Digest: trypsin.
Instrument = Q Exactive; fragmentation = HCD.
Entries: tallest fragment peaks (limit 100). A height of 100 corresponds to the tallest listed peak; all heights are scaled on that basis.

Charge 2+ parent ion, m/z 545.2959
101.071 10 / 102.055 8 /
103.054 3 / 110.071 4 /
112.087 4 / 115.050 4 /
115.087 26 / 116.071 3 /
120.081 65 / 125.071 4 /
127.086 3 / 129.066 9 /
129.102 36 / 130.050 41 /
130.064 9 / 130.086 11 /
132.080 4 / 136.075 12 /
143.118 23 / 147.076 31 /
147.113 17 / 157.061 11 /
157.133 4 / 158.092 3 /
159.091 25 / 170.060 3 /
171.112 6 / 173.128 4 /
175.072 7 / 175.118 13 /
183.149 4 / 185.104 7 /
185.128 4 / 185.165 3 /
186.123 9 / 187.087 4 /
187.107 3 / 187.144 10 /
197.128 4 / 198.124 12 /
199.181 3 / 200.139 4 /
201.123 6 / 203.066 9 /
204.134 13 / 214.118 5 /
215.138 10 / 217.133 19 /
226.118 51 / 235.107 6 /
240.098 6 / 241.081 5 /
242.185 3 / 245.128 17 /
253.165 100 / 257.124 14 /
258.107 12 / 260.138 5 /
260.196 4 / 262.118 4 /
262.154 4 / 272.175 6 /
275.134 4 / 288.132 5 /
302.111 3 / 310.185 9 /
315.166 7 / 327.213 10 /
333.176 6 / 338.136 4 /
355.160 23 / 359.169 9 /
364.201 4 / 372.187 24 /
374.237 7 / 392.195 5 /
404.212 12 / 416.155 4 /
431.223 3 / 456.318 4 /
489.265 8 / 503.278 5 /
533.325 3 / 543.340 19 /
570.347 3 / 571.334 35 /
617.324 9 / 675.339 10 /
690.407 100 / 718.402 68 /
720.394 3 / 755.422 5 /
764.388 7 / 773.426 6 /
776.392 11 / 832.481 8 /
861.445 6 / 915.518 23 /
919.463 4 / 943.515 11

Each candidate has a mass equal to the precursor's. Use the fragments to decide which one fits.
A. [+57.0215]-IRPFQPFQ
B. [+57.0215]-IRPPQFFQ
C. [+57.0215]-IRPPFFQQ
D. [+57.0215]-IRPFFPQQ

The answer is [+57.0215]-IRPFFPQQ, option D.

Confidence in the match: very likely
Peak identities: 101.071 immonium Q, 112.087 immonium R-NH3, 120.081 immonium F, 129.066 y1-H2O, 130.050 y1-NH3, 143.118 a1, 147.076 y1, 171.112 b1, 257.124 y2-H2O, 258.107 y2-NH3, 275.134 y2, 310.185 b2-NH3, 327.213 b2, 355.160 y3-NH3, 372.187 y3, 392.195 internal PFF, 543.340 a4, 571.334 b4, 690.407 a5, 718.402 b5, 915.518 a7, 943.515 b7